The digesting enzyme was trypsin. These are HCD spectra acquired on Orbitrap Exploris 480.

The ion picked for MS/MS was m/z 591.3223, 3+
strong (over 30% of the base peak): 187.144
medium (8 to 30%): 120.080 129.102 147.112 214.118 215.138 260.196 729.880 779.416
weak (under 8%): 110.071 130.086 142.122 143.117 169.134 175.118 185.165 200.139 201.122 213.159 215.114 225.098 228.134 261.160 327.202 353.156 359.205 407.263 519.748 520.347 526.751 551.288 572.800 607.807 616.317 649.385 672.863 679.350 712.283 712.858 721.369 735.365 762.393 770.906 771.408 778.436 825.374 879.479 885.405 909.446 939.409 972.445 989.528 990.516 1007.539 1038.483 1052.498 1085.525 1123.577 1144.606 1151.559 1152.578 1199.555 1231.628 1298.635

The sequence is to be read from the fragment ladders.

Neutral mass 1770.945 Da (precursor m/z 591.3223, 3+).

y series, reading in from the C-terminus, initial value water plus a proton (19.018):
y1 147.112: +128.094 = K
y2 260.196: +113.084 = L/I
y3 407.263: +147.067 = F
y4 520.347: +113.084 = L/I
y5 649.385: +129.038 = E
y6 778.436: +129.051 = E
y7 879.479: +101.043 = T
y8 1007.539: +128.060 = Q
y9 1144.606: +137.067 = H
y10 1231.628: +87.022 = S
Gap between the last y ion and the whole peptide (MH+): 540.32 = an open gap

We read the b series from the N-terminus, starting from a proton (1.007):
b2 215.138: +214.131 = a gap, perhaps L/I + T
b? 1123.577: +908.439 = an open gap

From b 215.138, y 1231.628 and the neutral mass: 326.19 = an open gap

Result: (214.131 Da)(326.19 Da)SHQTEELFLK, incomplete where a mass is shown. Any L could be I.

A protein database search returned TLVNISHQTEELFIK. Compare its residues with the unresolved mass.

214.131 Da is TL, whose residues add up to 214.132.
326.19 Da is VNI, whose residues add up to 326.195.
Its calculated mass is 1770.952 Da, and the precursor gives 1770.945.

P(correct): 0.99
Assignments:
ion	m/z
y1	147.112
y2	260.196
y3	407.263
y4	520.347
y5	649.385
y6	778.436
y7	879.479
y8	1007.539
y9	1144.606
y9++	572.800
y10	1231.628
y10++	616.317
y11++	672.863
y12++	729.880
y13++	779.416
b2	215.138
b10	1123.577
y1-H2O	129.102
y1-NH3	130.086
y8-H2O	989.528
y8-NH3	990.516
y10-NH3++	607.807
y12-NH3++	721.369
y13-NH3++	770.906
a2	187.144
internal LV-CO	185.165
internal NI-CO	200.139
internal IS	201.122
internal LV	213.159
internal VN	214.118
internal SH	225.098
internal NI	228.134
internal LF	261.160
internal LVN	327.202
internal SHQ	353.156
Imm-H	110.071
Imm-F	120.080
y13-NH3++ isotope	771.408